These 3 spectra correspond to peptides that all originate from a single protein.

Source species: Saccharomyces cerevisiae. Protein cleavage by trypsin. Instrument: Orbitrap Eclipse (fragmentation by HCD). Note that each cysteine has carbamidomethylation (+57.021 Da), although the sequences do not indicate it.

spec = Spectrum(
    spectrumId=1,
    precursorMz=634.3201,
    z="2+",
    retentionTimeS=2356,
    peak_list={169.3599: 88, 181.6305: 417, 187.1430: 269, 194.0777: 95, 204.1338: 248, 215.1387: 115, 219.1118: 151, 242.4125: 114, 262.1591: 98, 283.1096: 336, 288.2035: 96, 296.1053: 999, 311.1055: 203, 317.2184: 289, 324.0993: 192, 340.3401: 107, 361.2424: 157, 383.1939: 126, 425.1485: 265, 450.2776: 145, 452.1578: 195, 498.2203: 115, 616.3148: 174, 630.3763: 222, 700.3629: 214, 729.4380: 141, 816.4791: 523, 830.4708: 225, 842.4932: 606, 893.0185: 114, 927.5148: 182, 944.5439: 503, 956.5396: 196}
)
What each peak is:
204.1338  y2 +GK
317.2184  y3 +L
630.3763  y6 +EAI
729.4380  y7 +V
816.4791  y8 +S
944.5439  y9 +Q
324.0993  b2 +CY
452.1578  b3 +Q
927.5148  y9-NH3
296.1053  a2
Match: CYQSVEAILGK - confident

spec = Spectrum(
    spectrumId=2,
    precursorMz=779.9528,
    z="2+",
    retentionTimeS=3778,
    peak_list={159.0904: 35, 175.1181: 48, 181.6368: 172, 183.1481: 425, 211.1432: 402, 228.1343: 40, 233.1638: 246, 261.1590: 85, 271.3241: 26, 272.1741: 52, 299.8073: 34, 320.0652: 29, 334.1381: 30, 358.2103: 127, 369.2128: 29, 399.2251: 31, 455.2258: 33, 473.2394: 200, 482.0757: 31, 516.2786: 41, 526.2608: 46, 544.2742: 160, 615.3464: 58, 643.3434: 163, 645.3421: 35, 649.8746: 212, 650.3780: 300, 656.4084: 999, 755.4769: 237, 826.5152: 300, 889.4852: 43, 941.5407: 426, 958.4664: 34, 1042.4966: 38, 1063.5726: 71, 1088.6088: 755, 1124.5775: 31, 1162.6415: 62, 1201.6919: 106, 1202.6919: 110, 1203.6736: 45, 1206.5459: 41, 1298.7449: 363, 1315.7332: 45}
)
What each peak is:
175.1181  y1 +R
656.4084  y6
755.4769  y7 +V
826.5152  y8 +A
941.5407  y9 +D
1088.6088  y10 +F
1201.6919  y11 +L
1298.7449  y12 +P
649.8746  y12^2+
261.1590  b2 +FI
358.2103  b3 +P
233.1638  a2
183.1481  internal IP-CO
211.1432  internal IP
334.1381  internal FDA
369.2128  internal PLSA
473.2394  internal PLFD
544.2742  internal PLFDA
643.3434  internal PLFDAV
650.3780  y12^2+ isotope
1202.6919  y11 isotope
Match: FIPLFDAVPLSAIR - confident

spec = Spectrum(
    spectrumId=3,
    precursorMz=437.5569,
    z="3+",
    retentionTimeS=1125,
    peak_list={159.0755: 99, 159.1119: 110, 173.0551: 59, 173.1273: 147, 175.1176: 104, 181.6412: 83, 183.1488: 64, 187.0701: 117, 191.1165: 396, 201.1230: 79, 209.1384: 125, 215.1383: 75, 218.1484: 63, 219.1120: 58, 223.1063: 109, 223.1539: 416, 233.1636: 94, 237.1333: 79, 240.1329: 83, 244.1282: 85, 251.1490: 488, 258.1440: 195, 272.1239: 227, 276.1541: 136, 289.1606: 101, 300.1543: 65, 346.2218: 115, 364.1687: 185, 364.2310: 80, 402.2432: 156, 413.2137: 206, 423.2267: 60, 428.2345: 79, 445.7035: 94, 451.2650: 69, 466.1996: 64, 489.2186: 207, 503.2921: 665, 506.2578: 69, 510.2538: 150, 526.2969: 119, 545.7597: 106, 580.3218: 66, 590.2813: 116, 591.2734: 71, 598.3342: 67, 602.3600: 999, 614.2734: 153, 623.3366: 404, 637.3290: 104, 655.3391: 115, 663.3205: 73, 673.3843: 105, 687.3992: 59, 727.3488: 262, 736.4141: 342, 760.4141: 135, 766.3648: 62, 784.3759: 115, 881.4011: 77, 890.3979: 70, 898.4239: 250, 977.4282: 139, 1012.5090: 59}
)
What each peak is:
276.1541  y2 +EK
413.2137  y3 +H
526.2969  y4 +I
655.3391  y5 +E
784.3759  y6 +E
898.4239  y7 +N
506.2578  y8^2+ +L
300.1543  b3 +IGE
258.1440  y2-H2O
637.3290  y5-H2O
766.3648  y6-H2O
881.4011  y7-NH3
590.2813  y10-H2O^2+
510.2538  b5-NH3
Match: IGELNEEIHEK - confident

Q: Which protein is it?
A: Phosphate metabolism protein 7 (PHM7, Q12252).

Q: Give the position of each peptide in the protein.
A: IGELNEEIHEK (307-317), CYQSVEAILGK (343-353), FIPLFDAVPLSAIR (686-699).

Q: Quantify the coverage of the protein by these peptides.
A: 36 of 991 residues covered (4%).